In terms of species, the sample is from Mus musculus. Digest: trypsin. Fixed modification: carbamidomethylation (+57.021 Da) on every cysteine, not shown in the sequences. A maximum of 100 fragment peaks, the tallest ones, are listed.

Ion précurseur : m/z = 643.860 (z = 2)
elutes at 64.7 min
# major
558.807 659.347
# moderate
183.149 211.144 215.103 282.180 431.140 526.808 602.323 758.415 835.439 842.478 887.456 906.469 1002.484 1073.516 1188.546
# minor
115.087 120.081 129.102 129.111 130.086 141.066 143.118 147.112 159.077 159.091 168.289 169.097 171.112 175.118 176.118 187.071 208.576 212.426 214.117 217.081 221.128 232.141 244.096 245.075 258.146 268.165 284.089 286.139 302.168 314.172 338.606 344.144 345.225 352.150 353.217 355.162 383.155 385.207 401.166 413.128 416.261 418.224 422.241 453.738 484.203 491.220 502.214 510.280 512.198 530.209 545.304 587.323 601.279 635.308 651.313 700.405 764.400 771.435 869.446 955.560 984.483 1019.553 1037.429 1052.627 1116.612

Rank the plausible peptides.
GLPIAAINDM[+15.9949]KK (prob. 99%)

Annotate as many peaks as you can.
147.112: y1, 422.241: y3, 651.313: y5, 764.400: y6, 835.439: y7, 418.224: y7^2+, 906.469: y8, 453.738: y8^2+, 1019.553: y9, 510.280: y9^2+, 1116.612: y10, 558.807: y10^2+, 171.112: b2, 268.165: b3, 129.102: y1-18, 130.086: y1-17, 771.435: y7-64, 955.560: y9-64, 526.808: y10-64^2+, 143.118: a2, 282.180: PIA internal, 353.217: PIAA internal